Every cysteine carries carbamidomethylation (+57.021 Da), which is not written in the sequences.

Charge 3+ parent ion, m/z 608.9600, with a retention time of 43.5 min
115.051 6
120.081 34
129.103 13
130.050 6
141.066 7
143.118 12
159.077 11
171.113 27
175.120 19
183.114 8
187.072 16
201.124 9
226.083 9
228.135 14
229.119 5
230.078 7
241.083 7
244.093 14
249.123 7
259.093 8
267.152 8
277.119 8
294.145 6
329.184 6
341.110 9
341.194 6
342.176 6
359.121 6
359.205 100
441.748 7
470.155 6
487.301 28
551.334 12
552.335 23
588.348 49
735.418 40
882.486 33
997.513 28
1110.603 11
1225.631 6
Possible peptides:
1. LGGEENDLDFFTKPSR 90%
Molecular formula: C80H121N21O28 | Theoretical neutral mass: 1823.8690 Da | Mass error: -5.9 ppm | Bond coverage: 11 of 15 | Protein match: Kelch repeat and BTB domain-containing protein 4 (KBTBD4, Q9NVX7) | Residues: 399-414 | Precursor neutral mass: 1823.858 Da
Assignments:
115.051 6 int GG
120.081 34 immonium F
129.103 13 unassigned
130.050 6 unassigned
141.066 7 unassigned
143.118 12 a2
159.077 11 int GE-CO
171.113 27 b2
175.120 19 y1
183.114 8 unassigned
187.072 16 int GE
201.124 9 int DL-CO
226.083 9 int EN-H2O
228.135 14 b3
229.119 5 int DL
230.078 7 int ND
241.083 7 int EE-H2O
244.093 14 int EN
249.123 7 int FT
259.093 8 int EE
267.152 8 unassigned
277.119 8 unassigned
294.145 6 unassigned
329.184 6 unassigned
341.110 9 int END-H2O
341.194 6 y3-H2O
342.176 6 y3-NH3
359.121 6 int END
359.205 100 y3
441.748 7 y7++
470.155 6 unassigned
487.301 28 y4
551.334 12 unassigned
552.335 23 unassigned
588.348 49 y5
735.418 40 y6
882.486 33 y7
997.513 28 y8
1110.603 11 y9
1225.631 6 y10

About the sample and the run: The sample is from Homo sapiens. Precursors were fragmented using HCD.